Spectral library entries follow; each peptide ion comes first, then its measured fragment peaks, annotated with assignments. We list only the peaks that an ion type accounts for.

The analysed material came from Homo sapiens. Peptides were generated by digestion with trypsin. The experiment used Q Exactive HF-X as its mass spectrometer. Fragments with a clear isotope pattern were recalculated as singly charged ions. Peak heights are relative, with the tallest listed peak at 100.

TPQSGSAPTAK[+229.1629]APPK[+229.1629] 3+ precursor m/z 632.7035
101.071 24 imm(Q)
169.098 3 internal AP
171.113 30 a2
181.098 5 b2-H2O
188.104 2 internal QS-CO
198.088 3 internal QS-H2O
198.124 8 internal PQ-CO
199.108 12 b2
216.099 2 internal QS
226.119 28 internal PQ
230.171 39 intact tag
232.094 3 internal SGS
285.695 3 y3++
295.141 2 internal PQS-H2O
309.157 4 b3-H2O
313.152 7 internal PQS
327.167 2 b3
370.174 3 internal PQSG
376.277 29 y1
429.303 4 internal AK[+229.1629]
473.330 22 y2
570.383 67 y3
627.405 11 internal PTAK[+229.1629]
641.420 20 y4
698.443 18 internal PTAK[+229.1629]A
776.467 4 y12-H2O++
840.497 4 y13-H2O++
998.677 14 y5
1069.715 15 y6
1170.765 10 y7
1267.817 100 y8
1338.857 21 y9
1425.888 11 y10
1482.908 30 y11
1569.942 55 y12
1679.985 4 y13-H2O
1680.974 13 y13-NH3
1697.998 12 y13
Match confidence: very high, 99%